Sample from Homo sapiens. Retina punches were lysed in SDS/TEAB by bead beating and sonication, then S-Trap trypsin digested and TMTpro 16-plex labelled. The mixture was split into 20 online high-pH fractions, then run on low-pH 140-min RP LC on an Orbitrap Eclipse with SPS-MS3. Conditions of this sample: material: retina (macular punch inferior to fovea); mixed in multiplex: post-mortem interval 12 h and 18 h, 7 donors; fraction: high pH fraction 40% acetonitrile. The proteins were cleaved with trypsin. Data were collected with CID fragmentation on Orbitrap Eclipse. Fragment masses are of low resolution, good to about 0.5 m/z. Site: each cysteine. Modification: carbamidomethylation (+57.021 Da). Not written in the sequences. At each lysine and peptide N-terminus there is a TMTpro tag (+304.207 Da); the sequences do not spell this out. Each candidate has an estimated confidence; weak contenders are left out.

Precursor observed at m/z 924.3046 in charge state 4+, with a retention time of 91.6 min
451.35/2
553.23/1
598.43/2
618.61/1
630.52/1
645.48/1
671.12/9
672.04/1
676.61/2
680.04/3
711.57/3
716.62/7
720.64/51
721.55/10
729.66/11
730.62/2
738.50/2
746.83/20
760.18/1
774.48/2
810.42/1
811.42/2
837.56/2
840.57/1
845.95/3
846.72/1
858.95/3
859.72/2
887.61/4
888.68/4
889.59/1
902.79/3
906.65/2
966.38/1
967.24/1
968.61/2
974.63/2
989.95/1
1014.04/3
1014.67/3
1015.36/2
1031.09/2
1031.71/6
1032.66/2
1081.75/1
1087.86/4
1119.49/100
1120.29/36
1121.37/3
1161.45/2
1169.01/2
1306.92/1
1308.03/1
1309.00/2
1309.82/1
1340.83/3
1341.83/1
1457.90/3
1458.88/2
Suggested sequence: NLLEISGPETVPLPNVPSIALPSKPAK
Probability correct: 0.90
PTMs: only the fixed ones
Molecular formula: C151[13C]21H288N34[15N]6O47
Calculated monoisotopic mass: 3693.1902 Da
Share of listed intensity explained: 61%
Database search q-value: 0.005
Source protein: Charged multivesicular body protein 4b (CHMP4B, Q9H444)
Protein positions: 179-205
Organism: Homo sapiens
Observed mass: 3693.189 Da
Stretches of unproven order: N1-E4, P8-V11, P12-L13, P14-A26
Explained peaks:
* 451.35 = y1
* 676.61 = y14 3+
* 720.64 = b11-H2O 2+
* 729.66 = b11 2+
* 746.83 = y16 3+
* 774.48 = b4
* 887.61 = b5
* 974.63 = b6
* 1014.04 = y14 2+
* 1031.71 = b7
* 1032.66 = b7 13C
* 1119.49 = y16 2+
* 1340.83 = b10-H2O
* 1341.83 = b10-H2O 13C
* 1457.90 = b11
* 1458.88 = b11 13C